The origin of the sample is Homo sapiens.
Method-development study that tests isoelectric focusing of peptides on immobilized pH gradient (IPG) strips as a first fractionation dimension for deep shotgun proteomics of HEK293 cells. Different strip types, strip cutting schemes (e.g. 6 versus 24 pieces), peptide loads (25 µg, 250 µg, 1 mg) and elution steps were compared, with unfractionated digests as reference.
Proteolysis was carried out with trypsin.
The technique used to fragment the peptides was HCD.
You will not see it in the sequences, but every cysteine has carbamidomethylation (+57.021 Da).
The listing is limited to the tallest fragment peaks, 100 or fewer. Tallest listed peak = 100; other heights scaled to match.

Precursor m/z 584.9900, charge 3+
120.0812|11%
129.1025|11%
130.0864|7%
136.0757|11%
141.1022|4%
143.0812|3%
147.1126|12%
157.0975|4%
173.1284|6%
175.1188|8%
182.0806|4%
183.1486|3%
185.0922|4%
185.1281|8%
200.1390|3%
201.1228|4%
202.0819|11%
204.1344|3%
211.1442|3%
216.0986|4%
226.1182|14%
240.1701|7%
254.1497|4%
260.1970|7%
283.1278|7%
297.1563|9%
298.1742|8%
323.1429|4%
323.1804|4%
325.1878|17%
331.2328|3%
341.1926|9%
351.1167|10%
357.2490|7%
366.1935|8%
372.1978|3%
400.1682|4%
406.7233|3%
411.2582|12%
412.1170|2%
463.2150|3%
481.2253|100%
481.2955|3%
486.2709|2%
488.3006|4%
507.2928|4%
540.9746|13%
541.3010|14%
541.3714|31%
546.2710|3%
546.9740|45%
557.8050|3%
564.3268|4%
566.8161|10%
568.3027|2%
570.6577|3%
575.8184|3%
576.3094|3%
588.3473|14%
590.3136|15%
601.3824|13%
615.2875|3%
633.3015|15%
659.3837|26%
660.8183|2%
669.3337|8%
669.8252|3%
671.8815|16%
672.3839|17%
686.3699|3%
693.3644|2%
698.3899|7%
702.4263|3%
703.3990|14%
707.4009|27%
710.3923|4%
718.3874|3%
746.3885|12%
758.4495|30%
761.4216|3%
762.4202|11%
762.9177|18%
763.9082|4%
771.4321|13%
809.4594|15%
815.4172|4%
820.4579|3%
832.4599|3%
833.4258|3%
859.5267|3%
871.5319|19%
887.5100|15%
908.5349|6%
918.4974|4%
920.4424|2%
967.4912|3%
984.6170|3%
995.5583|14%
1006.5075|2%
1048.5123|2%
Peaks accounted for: 147.1126 -> y1 +K, 204.1344 -> y2 +G, 341.1926 -> y3 +H, 710.3923 -> y6 +QQL, 809.4594 -> y7 +V, 908.5349 -> y8 +V, 995.5583 -> y9 +S, 566.8161 -> y10²⁺ +H, 671.8815 -> y12²⁺ +PL, 707.4009 -> y13²⁺ +A, 771.4321 -> y14²⁺ +Q, 546.9740 -> y15³⁺ +P, 129.1025 -> y1-H2O, 130.0864 -> y1-NH3, 323.1804 -> y3-H2O, 693.3644 -> y6-NH3, 557.8050 -> y10-H2O²⁺, 698.3899 -> y13-H2O²⁺, 762.4202 -> y14-H2O²⁺, 762.9177 -> y14-NH3²⁺, 672.3839 -> y12²⁺ iso1
Putative peptide: (carb)-APQAPLHSVVQQLHGK, probability 0.99
Modified residues: carbamylation on the N-terminus; Intensity explained: 28%; Backbone bonds with an ion: 12 of 15; Stretches of unproven order: P5-L6, Q11-L13